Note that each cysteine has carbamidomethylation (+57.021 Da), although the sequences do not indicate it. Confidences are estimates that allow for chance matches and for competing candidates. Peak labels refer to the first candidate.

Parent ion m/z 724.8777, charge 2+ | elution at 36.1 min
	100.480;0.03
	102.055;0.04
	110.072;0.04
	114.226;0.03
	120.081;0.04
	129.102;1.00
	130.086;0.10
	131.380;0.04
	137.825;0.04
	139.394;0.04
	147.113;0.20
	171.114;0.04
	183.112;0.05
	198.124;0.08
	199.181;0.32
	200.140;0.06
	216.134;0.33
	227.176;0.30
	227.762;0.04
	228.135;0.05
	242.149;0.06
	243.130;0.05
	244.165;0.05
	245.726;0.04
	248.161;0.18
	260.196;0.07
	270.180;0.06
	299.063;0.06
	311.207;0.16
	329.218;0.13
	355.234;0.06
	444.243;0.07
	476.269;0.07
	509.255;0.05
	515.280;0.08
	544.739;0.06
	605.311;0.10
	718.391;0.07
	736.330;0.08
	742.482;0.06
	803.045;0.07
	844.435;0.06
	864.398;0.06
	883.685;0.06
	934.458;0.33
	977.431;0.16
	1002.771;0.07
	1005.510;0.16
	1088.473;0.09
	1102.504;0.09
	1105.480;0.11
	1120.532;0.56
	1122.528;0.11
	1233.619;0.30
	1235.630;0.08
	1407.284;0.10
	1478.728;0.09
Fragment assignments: 147.11 y1 | 248.16 y2 | 476.27 y4 | 605.31 y5 | 718.39 y6 | 934.46 y8 | 1005.51 y9 | 1120.53 y10 | 1233.62 y11 | 216.13 b2 | 329.22 b3 | 444.24 b4 | 515.28 b5 | 844.44 b8 | 129.10 y1-H2O | 130.09 y1-NH3 | 198.12 b2-H2O | 311.21 b3-H2O | 102.06 Imm-E
Assignment: SKLDASEIEEVTK
Reliability: 99%
Modifications: none | Elemental formula: C61H105N15O25 | Calculated monoisotopic mass: 1447.7406 Da | Precursor error: +0.2 ppm | Share of listed intensity explained: 58% | Cleavages seen: 9 of 12 | Organism: Candida albicans | Neutral mass: 1447.741 Da

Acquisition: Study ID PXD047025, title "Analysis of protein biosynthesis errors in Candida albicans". The biological material was derived from Candida albicans. Conditions of this sample: strain: T0; genotype: wild type; material: cells; medium: YPD; time: exponential phase (OD 1.0-1.5). Proteolysis was carried out with trypsin. Measured on Q Exactive.